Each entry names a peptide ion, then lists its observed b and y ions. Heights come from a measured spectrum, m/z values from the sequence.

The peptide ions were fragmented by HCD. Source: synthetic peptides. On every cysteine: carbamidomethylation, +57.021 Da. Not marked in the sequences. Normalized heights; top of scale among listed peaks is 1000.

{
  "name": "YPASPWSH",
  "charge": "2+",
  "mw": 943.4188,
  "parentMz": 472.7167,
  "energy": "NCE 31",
  "mz": [156.0768,243.1088,261.1234,263.6241,332.1605,391.1850,419.1925,429.1881,526.2408,613.2729,684.3100,781.3628],
  "intensity": [540,510,210,40,50,1000,50,140,740,510,590,290],
  "ion": ["y(1)","y(2)","b(2)","y(4)^2+","b(3)","y(7)^2+","b(4)","y(3)","y(4)","y(5)","y(6)","y(7)"]
}

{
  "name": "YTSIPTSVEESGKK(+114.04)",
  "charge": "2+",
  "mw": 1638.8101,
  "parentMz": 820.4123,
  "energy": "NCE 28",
  "mz": [261.1557,265.1183,352.1503,389.2507,446.2722,465.2344,533.3042,588.2988,644.8408,662.3468,688.3568,791.3893,890.4578,977.4898,978.4778,1078.5375,1175.5902,1288.6743,1375.7063],
  "intensity": [40,90,100,20,40,30,50,300,40,40,20,80,40,60,10,50,1000,20,40],
  "ion": ["y(1)","b(2)","b(3)","y(2)","y(3)","b(4)","y(4)","y(10)^2+","y(11)^2+","y(5)","y(12)^2+","y(6)","y(7)","y(8)","b(9)","y(9)","y(10)","y(11)","y(12)"]
}

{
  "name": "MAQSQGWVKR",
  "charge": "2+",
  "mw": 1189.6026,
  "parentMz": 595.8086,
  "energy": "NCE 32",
  "mz": [175.1190,203.0849,303.2139,331.1435,402.2823,418.1755,430.7405,494.7698,530.2883,588.3616,645.3831,773.4417,860.4737,988.5323,1059.5695],
  "intensity": [600,220,160,290,170,190,100,340,510,90,600,250,1000,280,100],
  "ion": ["y(1)","b(2)","y(2)","b(3)","y(3)","b(4)","y(7)^2+","y(8)^2+","y(9)^2+","y(4)","y(5)","y(6)","y(7)","y(8)","y(9)"]
}

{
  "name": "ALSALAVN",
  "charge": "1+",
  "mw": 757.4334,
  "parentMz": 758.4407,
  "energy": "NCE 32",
  "mz": [133.0608,185.1284,232.1292,272.1605,303.1663,343.1976,416.2504,456.2816,527.3188,626.3872],
  "intensity": [137,337,158,516,42,1000,42,379,463,63],
  "ion": ["y(1)","b(2)","y(2)","b(3)","y(3)","b(4)","y(4)","b(5)","b(6)","b(7)"]
}